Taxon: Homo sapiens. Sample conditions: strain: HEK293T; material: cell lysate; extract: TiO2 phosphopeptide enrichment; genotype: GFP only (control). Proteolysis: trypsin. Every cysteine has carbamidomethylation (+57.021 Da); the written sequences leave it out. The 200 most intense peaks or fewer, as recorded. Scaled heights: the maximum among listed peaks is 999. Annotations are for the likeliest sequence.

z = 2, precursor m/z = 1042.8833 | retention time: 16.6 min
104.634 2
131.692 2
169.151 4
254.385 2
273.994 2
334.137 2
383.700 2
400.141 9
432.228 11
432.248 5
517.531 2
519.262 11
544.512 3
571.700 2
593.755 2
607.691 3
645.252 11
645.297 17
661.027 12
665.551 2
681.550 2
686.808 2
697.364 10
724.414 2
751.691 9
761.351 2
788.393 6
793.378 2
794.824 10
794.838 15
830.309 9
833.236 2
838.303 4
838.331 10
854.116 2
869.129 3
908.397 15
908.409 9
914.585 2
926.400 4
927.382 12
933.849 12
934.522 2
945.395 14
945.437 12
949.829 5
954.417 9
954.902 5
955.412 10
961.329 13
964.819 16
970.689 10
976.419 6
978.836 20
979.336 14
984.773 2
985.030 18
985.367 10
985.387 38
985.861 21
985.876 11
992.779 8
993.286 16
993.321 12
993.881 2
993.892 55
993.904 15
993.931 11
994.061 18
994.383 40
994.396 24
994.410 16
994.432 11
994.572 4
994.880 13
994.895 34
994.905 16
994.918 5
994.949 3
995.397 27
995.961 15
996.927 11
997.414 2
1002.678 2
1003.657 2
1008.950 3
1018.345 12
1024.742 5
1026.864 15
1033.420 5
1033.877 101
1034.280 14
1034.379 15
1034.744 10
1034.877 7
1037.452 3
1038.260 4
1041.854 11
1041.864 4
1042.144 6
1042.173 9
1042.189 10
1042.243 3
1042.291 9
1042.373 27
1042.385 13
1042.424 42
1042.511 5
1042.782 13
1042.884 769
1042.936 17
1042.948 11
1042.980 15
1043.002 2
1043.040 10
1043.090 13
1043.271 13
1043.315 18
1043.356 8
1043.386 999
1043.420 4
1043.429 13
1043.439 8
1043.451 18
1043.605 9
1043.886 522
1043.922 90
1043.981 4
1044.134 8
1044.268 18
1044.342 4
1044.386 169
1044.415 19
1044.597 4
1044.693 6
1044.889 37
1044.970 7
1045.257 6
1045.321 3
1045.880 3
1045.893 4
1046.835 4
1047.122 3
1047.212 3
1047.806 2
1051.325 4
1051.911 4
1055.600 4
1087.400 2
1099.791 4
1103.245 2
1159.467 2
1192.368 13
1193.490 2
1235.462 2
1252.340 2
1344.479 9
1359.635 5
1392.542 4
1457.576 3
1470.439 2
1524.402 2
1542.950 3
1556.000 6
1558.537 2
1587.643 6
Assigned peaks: b(5)-H3PO4 (400.141), y(4) (432.228), y(5) (519.262), internal-PSRHS[Phospho] (645.252), y(7)-H3PO4 (645.297), y(8) (830.309), b(8) (838.303), b(18)-NH3 2+ (961.329), y(18) 2+ (985.367), y(18) 2+ M+1 (985.861), y(18) 2+ M+1 (985.876), p-H3PO4 2+ (993.892), p-H2O 2+ (1033.877), p-H2O 2+ M+1 (1034.379), p-H2O 2+ M+2 (1034.877), p 2+ (1042.884), y(14) (1587.643)
Assignment: DGS[Phospho]GTPSRHS[Phospho]LSGS[Phospho]SPGMK (speculative); else DGSGT[Phospho]PSRHS[Phospho]LSGS[Phospho]SPGMK (speculative)
Observed mass: 2083.752 Da